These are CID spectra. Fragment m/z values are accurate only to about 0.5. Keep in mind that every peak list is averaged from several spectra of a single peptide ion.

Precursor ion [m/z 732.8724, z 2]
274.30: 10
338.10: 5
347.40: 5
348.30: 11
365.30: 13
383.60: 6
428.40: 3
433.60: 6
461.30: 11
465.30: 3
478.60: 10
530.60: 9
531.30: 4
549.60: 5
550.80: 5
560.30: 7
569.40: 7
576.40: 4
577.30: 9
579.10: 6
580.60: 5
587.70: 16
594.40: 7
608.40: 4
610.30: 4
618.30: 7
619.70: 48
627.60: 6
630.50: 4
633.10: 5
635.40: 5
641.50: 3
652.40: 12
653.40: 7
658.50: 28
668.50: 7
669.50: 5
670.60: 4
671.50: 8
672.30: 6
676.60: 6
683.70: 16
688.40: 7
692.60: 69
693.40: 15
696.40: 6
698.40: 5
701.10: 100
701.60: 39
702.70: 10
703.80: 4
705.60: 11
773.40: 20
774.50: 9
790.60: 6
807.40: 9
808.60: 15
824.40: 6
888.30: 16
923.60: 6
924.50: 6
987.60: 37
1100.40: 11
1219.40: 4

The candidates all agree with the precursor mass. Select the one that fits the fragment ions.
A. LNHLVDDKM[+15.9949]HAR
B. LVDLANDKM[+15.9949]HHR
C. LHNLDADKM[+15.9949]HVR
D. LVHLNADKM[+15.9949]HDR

A. The counts of b and y ions that match are 17 for A, 3 for B, 7 for C and 4 for D.

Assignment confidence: very high, 99%
Explained peaks:
347.40	b3-18
348.30	b3-17
365.30	b3
461.30	b4-17
478.60	b4
530.60	y4
560.30	b5-17
577.30	b5
619.70	y10^2
641.50	y5-17
658.50	y5
676.60	y11^2
692.60	b6
693.40	b6 M+1
773.40	y6
774.50	y6 M+1
790.60	b7-17
807.40	b7
888.30	y7
987.60	y8
1100.40	y9